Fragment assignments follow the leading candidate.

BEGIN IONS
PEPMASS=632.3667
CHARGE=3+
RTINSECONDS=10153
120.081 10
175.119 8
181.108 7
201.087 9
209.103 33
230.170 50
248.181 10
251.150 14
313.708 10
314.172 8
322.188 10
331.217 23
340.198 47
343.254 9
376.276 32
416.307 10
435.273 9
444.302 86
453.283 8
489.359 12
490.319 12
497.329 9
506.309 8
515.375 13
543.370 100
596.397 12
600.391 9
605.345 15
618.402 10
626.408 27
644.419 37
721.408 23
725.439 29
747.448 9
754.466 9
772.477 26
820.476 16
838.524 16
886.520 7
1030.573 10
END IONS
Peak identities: 340.198 -> y3, 453.283 -> y4, 331.217 -> b1, 444.302 -> b2, 543.370 -> b3, 644.419 -> b4, 772.477 -> b5, 886.520 -> b6, 1030.573 -> b8, 322.188 -> y3-H2O, 435.273 -> y4-H2O, 626.408 -> b4-H2O, 754.466 -> b5-H2O, 416.307 -> a2, 515.375 -> a3, 181.108 -> internal HA-CO, 201.087 -> internal EA, 209.103 -> internal HA, 251.150 -> internal IH, 314.172 -> internal EAL, 230.170 -> tag ion
What it could be: {"(+229.16)-TLVTQNSGVEALIHAI": 0.99}
Elemental formula: C81[13C]4H144N21[15N]O26 | Intensity explained: 68% | Bond coverage: 9 of 15 | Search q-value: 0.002 | Measured neutral mass: 1894.078 Da | Residues the ladder does not order: S7-G8, V9-L12, H14-I16

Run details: Sample organism: Homo sapiens. Sample details: material: lung tissue; clinical group: never-smoker lung adenocarcinoma without EGFR or ALK alteration; extract: tryptic peptides, high-pH reversed-phase fraction, global proteome; fraction: 3. The peptides come from proteins digested with trypsin. Acquisition details: instrument Q Exactive, fragmentation HCD.